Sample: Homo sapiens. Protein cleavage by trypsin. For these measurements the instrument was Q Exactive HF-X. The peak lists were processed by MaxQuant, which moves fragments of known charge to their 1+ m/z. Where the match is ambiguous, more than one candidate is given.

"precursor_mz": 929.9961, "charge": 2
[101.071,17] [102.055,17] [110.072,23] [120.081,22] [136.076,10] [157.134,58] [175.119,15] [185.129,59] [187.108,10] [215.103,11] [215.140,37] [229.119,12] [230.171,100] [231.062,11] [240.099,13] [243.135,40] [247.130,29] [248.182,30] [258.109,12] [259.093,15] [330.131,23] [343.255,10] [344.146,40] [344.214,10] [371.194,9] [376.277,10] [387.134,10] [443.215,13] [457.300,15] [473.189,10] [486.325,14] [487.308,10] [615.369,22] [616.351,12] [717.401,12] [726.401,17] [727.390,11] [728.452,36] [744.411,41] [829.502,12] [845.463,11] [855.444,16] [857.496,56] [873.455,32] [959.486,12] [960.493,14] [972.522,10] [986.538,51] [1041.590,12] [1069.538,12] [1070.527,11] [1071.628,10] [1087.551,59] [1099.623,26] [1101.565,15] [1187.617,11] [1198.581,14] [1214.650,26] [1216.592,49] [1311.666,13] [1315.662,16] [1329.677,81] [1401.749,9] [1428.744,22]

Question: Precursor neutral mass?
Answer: 1857.978 Da, i.e. (m/z − 1.00728) × 2.

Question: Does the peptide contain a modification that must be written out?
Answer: Yes, it has a TMT 6/10/11-plex tag on K4.

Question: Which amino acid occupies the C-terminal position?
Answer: Residue: aspartate (D).

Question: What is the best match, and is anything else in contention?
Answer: IEQK(tmt)EELDDVIALD, 99%

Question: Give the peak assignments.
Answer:
* 101.071 = immonium Q
* 102.055 = immonium E
* 215.140 = a2
* 229.119 = y2-H2O
* 230.171 = whole tag
* 243.135 = b2
* 247.130 = y2
* 330.131 = int(DDV)
* 344.146 = int(LDD)
* 371.194 = b3
* 443.215 = int(LDDV)
* 473.189 = int(ELDD)
* 615.369 = int(EQK(tmt))
* 616.351 = int(K(tmt)EE)
* 728.452 = b4
* 744.411 = int(EQK(tmt)E)
* 829.502 = a5
* 855.444 = y8-H2O
* 857.496 = b5
* 873.455 = y8
* 986.538 = b6
* 1071.628 = a7
* 1099.623 = b7
* 1214.650 = b8
* 1311.666 = b9-H2O
* 1329.677 = b9
* 1428.744 = b10

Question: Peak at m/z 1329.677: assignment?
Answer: m/z 1329.677 represents b9, namely the first 9 residues (IEQKEELDD), charge 1+.